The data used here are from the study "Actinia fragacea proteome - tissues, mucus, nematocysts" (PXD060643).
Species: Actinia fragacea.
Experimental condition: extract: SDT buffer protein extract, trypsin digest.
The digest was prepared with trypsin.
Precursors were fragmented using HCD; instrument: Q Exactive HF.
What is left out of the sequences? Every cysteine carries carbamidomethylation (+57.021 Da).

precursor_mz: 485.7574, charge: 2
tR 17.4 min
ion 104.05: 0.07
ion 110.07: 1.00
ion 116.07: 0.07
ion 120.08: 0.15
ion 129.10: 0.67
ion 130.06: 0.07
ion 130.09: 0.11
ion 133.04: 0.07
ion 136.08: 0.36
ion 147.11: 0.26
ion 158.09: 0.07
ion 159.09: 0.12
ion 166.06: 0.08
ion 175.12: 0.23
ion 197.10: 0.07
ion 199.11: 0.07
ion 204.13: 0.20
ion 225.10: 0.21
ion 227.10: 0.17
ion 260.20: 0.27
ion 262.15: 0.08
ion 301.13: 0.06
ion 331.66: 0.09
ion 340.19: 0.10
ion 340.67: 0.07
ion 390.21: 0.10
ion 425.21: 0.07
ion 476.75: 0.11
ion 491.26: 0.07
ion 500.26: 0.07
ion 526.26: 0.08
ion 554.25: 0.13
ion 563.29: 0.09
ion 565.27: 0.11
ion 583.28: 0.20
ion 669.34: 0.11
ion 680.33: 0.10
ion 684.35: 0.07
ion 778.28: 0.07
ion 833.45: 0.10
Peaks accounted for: 147.11 [y1 +K] | 204.13 [y2 +G] | 390.21 [y3 +W] | 491.26 [y4 +T] | 833.45 [y8] | 225.10 [b2 +HS] | 129.10 [y1-H2O] | 130.09 [y1-NH3] | 563.29 [b6-H2O] | 197.10 [a2] | 476.75 [parent-H2O^2] | 110.07 [imm H] | 159.09 [imm W]
Putative peptide: HSAALTWGK
Confidence: 99%
Intensity explained: 50%
Cleavages seen: 6 of 8
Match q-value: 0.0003
Protein match: Adenylyl cyclase-associated protein 1-like isoform X1 (LOC116295482, A0A6P8HUW0)
Protein positions: 163-171
Neutral mass: 969.500 Da
Order not shown by the fragments: A3-L5